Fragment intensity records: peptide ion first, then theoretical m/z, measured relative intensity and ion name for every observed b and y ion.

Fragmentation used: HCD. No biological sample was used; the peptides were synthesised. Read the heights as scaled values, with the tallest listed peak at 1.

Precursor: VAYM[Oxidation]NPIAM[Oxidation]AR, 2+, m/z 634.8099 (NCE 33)
171.113/0.139 b2
175.119/0.210 y1
246.156/0.078 y2
334.176/0.204 b3
337.686/0.085 y6 2+
393.191/0.080 y3
464.229/0.198 y4
468.225/0.038 y8 2+
481.212/0.093 b4
549.757/0.030 y9 2+
577.313/0.083 y5
595.254/0.019 b5
674.365/1.000 y6
788.408/0.499 y7
935.444/0.148 y8
1098.507/0.059 y9
1169.544/0.022 y10

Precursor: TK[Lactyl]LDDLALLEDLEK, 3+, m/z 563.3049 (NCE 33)
147.113/0.214 y1
276.155/0.236 y2
302.171/0.383 b2
373.700/0.045 y6 2+
389.239/0.197 y3
415.255/0.166 b3
430.242/0.056 y7 2+
504.266/0.257 y4
530.282/0.115 b4
633.309/0.636 y5
645.309/0.487 b5
746.393/1.000 y6
758.393/0.136 b6
829.430/0.157 b7
859.477/0.476 y7
930.514/0.120 y8

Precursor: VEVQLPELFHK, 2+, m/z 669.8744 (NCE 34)
147.113/0.067 y1
229.118/0.873 b2
284.172/0.292 y2
328.187/0.132 b3
385.713/0.052 y6 2+
431.240/0.151 y3
442.255/0.016 y7 2+
456.245/0.103 b4
544.324/0.145 y4
569.329/0.036 b5
673.367/0.038 y5
770.420/1.000 y6
883.504/0.359 y7
1011.562/0.120 y8
1110.631/0.202 y9
1239.673/0.022 y10

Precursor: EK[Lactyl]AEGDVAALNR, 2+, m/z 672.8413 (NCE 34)
175.119/0.244 y1
289.162/0.042 y2
330.166/0.214 b2
401.203/0.133 b3
402.246/0.102 y3
473.283/0.168 y4
530.246/0.008 b4
544.320/0.287 y5
587.267/0.009 b5
643.389/0.360 y6
758.416/0.123 y7
815.437/0.624 y8
944.480/0.528 y9
1015.517/1.000 y10